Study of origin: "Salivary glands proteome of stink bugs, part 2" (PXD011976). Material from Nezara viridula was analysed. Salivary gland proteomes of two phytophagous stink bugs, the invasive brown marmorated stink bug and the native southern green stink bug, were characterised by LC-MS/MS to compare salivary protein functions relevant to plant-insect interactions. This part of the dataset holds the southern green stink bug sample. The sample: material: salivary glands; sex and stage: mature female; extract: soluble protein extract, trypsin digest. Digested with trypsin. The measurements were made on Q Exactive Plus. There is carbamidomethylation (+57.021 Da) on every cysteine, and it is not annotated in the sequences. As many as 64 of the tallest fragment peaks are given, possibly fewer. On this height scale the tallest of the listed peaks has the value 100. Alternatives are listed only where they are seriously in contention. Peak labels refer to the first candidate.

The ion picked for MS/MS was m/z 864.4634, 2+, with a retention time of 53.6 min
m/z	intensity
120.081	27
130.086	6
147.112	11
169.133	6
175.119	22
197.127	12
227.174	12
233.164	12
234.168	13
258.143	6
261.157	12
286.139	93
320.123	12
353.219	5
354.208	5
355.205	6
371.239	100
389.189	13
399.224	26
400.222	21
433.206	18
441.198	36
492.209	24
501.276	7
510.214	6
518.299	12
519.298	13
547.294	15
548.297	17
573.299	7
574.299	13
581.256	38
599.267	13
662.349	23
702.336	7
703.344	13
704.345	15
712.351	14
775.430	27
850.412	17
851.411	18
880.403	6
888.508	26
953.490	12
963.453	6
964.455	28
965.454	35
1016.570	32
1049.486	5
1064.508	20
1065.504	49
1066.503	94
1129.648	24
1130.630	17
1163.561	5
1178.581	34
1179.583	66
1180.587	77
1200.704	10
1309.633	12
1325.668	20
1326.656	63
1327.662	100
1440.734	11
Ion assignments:
581.256 b6-H2O
441.198 b4
1016.570 y10
775.430 y8
888.508 y9
1129.648 y11
662.349 y7
548.297 y6
712.351 b7
599.267 b6
953.490 b9
147.112 y1
1200.704 y12
130.086 y1-NH3
510.214 b5-H2O
Candidate: [Gln->pyro-Glu]-QDITSALQLINSGSAVK
Estimated confidence: 0.99
PTMs: cyclisation to pyroglutamate on the N-terminus; Precursor error: +1.2 ppm; Cleavages seen: 9 of 16; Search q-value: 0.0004; From protein: Apolipophorin (NEZAVI_LOCUS2652, A0A9P0E3J0); Protein positions: 333-349; Species: Nezara viridula; Order taken from the database: Q1-T4, S12-V16